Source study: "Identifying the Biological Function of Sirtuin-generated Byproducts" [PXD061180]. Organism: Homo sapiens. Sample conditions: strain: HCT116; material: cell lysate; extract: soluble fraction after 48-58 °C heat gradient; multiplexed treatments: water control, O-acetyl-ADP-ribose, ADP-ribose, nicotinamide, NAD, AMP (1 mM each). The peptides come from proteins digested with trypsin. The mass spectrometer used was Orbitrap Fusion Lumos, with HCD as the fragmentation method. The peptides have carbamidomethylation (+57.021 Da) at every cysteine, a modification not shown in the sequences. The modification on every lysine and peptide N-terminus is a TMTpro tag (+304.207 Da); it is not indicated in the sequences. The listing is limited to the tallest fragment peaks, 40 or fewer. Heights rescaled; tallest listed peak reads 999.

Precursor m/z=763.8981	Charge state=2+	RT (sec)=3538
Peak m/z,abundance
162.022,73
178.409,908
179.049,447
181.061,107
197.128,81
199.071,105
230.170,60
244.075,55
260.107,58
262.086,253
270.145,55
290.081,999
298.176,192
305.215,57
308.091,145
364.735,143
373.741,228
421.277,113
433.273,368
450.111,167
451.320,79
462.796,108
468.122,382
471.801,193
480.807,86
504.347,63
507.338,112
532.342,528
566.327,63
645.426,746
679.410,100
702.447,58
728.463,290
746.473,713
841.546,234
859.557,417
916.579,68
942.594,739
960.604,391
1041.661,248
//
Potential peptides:
1) QVLTLTVCEC, 99%
Formula: C58[13C]7H112N14[15N]2O21S2
Theoretical neutral mass: 1525.7805 Da
Matched intensity: 68%
Backbone bonds with an ion: 9 of 9
Protein: Desmoglein-2 (DSG2, Q14126)
Protein positions: 584-593
Species: Homo sapiens
Observed mass: 1525.782 Da
Stretches of unproven order: none
Interpreted peaks: 290.081: y2-H2O | 645.426: b3 | 942.594: b6-H2O | 746.473: b4 | 532.342: b2 | 179.049: y1 | 859.557: b5 | 960.604: b6 | 468.122: y3 | 433.273: b1 | 728.463: b4-H2O | 1041.661: b7-H2O | 841.546: b5-H2O | 450.111: y3-H2O | 308.091: y2 | 504.347: a2 | 260.107: int(VC) | 305.215: cleaved tag